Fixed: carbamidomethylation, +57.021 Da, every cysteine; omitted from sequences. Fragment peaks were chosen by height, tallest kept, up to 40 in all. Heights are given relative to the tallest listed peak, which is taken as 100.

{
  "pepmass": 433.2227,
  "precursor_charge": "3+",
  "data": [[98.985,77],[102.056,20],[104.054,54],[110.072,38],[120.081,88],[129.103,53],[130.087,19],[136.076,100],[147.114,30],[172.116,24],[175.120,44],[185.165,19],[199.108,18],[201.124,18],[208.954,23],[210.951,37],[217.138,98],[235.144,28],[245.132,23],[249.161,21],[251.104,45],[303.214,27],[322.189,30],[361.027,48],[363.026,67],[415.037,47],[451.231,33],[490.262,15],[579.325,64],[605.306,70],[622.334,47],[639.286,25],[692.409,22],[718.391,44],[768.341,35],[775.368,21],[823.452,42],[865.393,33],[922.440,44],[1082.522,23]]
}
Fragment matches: 120.081 immonium F; 136.076 immonium Y; 175.120 y1; 235.144 a2; 245.132 b2-H2O; 303.214 y2; 775.368 y7; 922.440 y8
Sequence: VYIFDNAGDKR
Confidence: 90%
Theoretical neutral mass: 1296.6463 Da
Intensity explained: 23%
Cleavages seen: 4 of 10
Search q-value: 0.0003
Observed mass: 1296.646 Da

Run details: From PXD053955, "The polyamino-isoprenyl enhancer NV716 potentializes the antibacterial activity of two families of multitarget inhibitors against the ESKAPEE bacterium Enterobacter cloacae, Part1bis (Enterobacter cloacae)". This one is from Enterobacter cloacae. Experimental condition: strain: ATCC 23355; material: cell lysate; extract: streptavidin enrichment of click-labelled proteins. The proteins underwent trypsin digestion. The data come from Q Exactive Plus. The peak lists were processed by MaxQuant, which moves fragments of known charge to their 1+ m/z.